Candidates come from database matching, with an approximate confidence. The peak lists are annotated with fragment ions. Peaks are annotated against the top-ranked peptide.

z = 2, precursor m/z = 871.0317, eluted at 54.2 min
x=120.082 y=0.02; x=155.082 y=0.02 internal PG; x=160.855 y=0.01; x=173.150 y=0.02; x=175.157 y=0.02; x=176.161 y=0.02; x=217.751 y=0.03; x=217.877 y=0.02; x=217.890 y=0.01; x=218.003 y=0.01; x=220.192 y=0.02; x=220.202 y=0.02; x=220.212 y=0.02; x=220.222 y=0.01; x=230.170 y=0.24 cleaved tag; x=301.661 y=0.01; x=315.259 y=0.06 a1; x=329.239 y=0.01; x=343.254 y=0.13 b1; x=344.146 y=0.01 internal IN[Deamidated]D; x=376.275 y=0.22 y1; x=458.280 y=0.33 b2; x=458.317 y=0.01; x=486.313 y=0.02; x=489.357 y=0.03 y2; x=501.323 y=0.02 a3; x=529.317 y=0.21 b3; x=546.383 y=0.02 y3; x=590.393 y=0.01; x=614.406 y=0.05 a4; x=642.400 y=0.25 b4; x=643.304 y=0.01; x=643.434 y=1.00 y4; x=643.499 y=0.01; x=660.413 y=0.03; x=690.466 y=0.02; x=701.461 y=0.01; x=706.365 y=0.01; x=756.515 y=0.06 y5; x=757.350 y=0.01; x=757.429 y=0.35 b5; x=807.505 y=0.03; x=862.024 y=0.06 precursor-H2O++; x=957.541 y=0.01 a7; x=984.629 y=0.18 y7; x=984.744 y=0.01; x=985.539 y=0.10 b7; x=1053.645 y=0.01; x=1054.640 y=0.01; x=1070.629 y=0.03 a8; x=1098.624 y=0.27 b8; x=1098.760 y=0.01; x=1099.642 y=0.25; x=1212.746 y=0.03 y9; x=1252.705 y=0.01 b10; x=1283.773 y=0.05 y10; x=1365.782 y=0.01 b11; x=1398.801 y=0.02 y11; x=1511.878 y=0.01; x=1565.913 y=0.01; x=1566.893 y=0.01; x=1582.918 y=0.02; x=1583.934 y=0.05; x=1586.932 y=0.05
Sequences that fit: {"[TMT6plex]-LDAIN[Deamidated]DLIPGLK[TMT6plex]": 0.99}
Modified residues: a TMT 6/10/11-plex tag on the N-terminus, deamidation on N5 and a TMT 6/10/11-plex tag on K12
Calculated monoisotopic mass: 1740.0439 Da
Precursor mass error: +2.8 ppm
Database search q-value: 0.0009
Observed mass: 1740.049 Da

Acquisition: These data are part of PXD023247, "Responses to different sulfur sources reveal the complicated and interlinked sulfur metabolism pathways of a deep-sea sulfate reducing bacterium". Origin (species): Oceanidesulfovibrio marinus. Conditions of this sample: run type: fraction series; strain: CS1; material: cells. The peptides result from digestion with trypsin. Instrument and fragmentation method: Q Exactive Plus, HCD.